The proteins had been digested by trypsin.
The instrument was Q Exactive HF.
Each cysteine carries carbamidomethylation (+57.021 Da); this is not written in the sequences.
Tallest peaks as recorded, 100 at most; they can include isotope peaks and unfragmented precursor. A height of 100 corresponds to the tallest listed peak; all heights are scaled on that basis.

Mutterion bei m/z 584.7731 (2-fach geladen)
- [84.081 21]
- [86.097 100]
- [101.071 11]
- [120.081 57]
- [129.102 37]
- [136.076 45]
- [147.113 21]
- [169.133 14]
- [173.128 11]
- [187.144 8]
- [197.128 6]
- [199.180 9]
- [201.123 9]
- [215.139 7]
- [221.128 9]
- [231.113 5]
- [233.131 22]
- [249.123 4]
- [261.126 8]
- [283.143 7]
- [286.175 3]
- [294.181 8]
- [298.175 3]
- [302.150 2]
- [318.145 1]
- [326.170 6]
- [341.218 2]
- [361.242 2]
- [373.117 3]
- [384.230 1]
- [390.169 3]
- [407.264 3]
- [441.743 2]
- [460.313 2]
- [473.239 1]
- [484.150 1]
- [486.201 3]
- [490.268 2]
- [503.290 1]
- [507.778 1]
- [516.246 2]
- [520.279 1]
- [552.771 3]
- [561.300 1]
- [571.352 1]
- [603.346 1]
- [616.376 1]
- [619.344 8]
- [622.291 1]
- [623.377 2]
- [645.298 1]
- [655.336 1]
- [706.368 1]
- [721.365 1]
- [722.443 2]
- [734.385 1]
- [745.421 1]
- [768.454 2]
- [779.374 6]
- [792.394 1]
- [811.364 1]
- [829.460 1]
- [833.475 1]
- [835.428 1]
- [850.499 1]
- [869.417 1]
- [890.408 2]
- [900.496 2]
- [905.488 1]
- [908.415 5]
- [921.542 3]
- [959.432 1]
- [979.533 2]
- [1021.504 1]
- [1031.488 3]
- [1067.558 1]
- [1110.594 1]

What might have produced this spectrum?
#1 M[Oxidation]LECPDIFK	very high, 99%

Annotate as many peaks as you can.
* 84.081 = imm K-NH3
* 86.097 = imm L/I
* 120.081 = imm F
* 129.102 = y1-H2O
* 147.113 = y1
* 197.128 = b2-CH4SO
* 233.131 = a2
* 261.126 = b2
* 294.181 = y2
* 326.170 = b3-CH4SO
* 373.117 = int CPD
* 390.169 = b3
* 407.264 = y3
* 473.239 = int PDIF
* 486.201 = b4-CH4SO
* 552.771 = precursor-CH4SO++
* 619.344 = y5
* 779.374 = y6
* 811.364 = b7-CH4SO
* 890.408 = y7-H2O
* 908.415 = y7
* 1021.504 = y8

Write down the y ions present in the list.
y1, y2, y3, y5, y6, y7 and y8.